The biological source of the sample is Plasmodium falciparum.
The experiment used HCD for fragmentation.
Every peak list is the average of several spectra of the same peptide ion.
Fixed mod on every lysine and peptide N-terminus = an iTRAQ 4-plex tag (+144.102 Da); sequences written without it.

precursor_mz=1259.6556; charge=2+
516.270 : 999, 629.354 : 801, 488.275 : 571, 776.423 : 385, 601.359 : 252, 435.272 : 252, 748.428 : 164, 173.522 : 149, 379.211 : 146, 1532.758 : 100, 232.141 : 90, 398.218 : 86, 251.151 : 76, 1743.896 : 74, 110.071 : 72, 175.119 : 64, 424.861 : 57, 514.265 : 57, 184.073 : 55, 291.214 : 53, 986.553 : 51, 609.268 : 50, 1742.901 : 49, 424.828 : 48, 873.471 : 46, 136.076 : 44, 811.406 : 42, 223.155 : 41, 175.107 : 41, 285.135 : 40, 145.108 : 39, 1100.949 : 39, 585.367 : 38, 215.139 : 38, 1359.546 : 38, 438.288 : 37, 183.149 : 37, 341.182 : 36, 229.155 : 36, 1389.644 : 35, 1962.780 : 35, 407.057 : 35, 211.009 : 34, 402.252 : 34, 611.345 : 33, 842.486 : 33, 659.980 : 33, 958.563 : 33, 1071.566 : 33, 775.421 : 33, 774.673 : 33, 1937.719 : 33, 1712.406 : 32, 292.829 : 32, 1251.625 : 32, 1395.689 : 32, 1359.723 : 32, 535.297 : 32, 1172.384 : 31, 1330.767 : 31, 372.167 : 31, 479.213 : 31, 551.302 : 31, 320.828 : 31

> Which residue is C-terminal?
R, arginine.

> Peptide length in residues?
Peptide length = 20 residues.

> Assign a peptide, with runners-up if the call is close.
SFHLFPLPSGGYFIFNDLFR
Reliability: very strong

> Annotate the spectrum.
imm. H 110.071, imm. Y 136.076, cleaved tag 145.108, y1 175.119, internal HL-CO 223.155, b1 232.141, internal HL 251.151, internal FH 285.135, b2 379.211, internal FHL 398.218, y3 435.272, a3 488.275, b3 516.270, a4 601.359, internal PSGGYF 609.268, b4-H2O 611.345, b4 629.354, a5 748.428, b5 776.423, y6 811.406, b6 873.471, a7 958.563, b7 986.553, y8 1071.566, y13 1532.758, y15 1742.901, y15 iso1 1743.896

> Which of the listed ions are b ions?
b1, b2, b3, b4, b5, b6 and b7.

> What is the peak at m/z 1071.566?
Ion: y8. m/z: 1071.566. Corresponds to the last 8 residues (FIFNDLFR), charge 1+.